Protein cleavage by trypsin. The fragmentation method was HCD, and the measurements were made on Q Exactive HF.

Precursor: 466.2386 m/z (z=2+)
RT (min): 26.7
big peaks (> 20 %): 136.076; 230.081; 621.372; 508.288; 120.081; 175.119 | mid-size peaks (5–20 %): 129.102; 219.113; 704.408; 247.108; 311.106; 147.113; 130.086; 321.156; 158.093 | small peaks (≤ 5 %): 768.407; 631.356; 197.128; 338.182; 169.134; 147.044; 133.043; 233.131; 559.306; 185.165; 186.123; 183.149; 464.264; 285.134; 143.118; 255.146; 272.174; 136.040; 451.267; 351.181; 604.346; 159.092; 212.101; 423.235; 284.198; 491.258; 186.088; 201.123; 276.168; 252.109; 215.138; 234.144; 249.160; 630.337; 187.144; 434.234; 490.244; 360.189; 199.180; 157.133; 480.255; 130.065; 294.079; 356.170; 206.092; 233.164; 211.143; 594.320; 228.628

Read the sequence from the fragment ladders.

Since the precursor at m/z 466.2386 has charge 2+, its neutral mass is 930.463 Da.

y series, C-terminal end first, starting from the mass of water plus a proton (19.018):
y1 175.119: +156.101 = R
y2 338.182: +163.063 = Y
y3 451.267: +113.085 = L/I
y4 508.288: +57.021 = G
y5 621.372: +113.084 = L/I
y6 768.407: +147.035 = M(+15.99)
Last y ion to MH+: 163.06 = Y

The spectrum matches YM(+15.99)LGLYR, whose calculated mass is 930.463 Da. The ladders do not distinguish L from I.

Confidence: 0.99
Marked peaks: 136.076 [immonium Y]; 158.093 [y1-NH3]; 175.119 [y1]; 247.108 [b2-CH4SO]; 284.198 [internal LGL]; 311.106 [b2]; 321.156 [y2-NH3]; 338.182 [y2]; 360.189 [b3-CH4SO]; 451.267 [y3]; 491.258 [y4-NH3]; 508.288 [y4]; 604.346 [y5-NH3]; 621.372 [y5]; 704.408 [y6-CH4SO]; 768.407 [y6]